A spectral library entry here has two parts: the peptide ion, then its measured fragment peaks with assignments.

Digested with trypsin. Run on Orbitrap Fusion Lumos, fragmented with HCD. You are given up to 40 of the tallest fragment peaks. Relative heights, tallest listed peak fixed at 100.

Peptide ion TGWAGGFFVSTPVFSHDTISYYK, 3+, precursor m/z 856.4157
```
159.0923 [19] = Imm-W
244.1074 [3]
268.1670 [4]
286.1755 [6]
310.1753 [3] = y2
345.1566 [11] = b3
357.2130 [3]
381.2504 [5]
399.2607 [3]
416.1935 [6] = b4
509.3109 [15]
527.3212 [10]
537.2800 [3]
560.2708 [3] = y4
612.4081 [3]
622.3951 [8]
640.4099 [4]
728.8605 [4] = y12++
729.3648 [6] = y12++ isotope
779.3808 [3] = y13++
779.8939 [3]
807.1741 [3]
812.4200 [3]
822.9039 [6] = y14++
872.4395 [5] = y15++
945.9735 [7] = y16++
1019.4977 [3] = y17++
1048.0138 [3] = b20++
1048.5176 [5] = b20++ isotope
1073.5693 [100]
1076.5276 [12] = y19++
1112.0458 [8] = y20++
1113.5248 [4] = y9
1186.6635 [4]
1243.6768 [28]
1260.5897 [4] = y10
1314.7129 [16]
1456.7189 [15] = y12
1644.7878 [5] = y14
1645.8196 [4]
```
Confidence: 99%

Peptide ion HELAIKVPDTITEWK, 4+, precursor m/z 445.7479
```
110.0718 [12] = Imm-H
129.1027 [16] = y1-H2O
147.1133 [11] = y1
159.0922 [26] = Imm-W
185.0924 [6] = internal-PD-CO
213.0877 [19] = internal-PD
231.0984 [9] = internal-TE
267.1097 [23] = b2
282.1463 [8] = y4++
288.1711 [7]
296.1249 [9] = internal-PDT-H2O
314.1351 [9] = internal-PDT
316.1660 [7] = y2-NH3
333.1933 [58] = y2
342.0197 [11]
359.0292 [10]
360.0296 [20]
368.5480 [6]
380.1936 [13] = b3
387.2394 [6] = b7-H2O++
391.2327 [6]
396.2443 [17] = b7++
430.0903 [10]
451.2311 [21] = b4
462.2357 [9] = y3
494.2677 [8]
502.2838 [23] = b9++
503.2761 [19]
536.3262 [6]
538.8109 [15]
539.3135 [15]
543.8030 [24] = b10-H2O++
552.8077 [24] = b10++
563.2842 [100] = y4
564.3003 [44]
581.3441 [6]
676.3640 [8] = y5
692.4101 [8] = b6
773.4665 [8] = b7-H2O
791.4796 [9] = b7
```
Confidence: 99%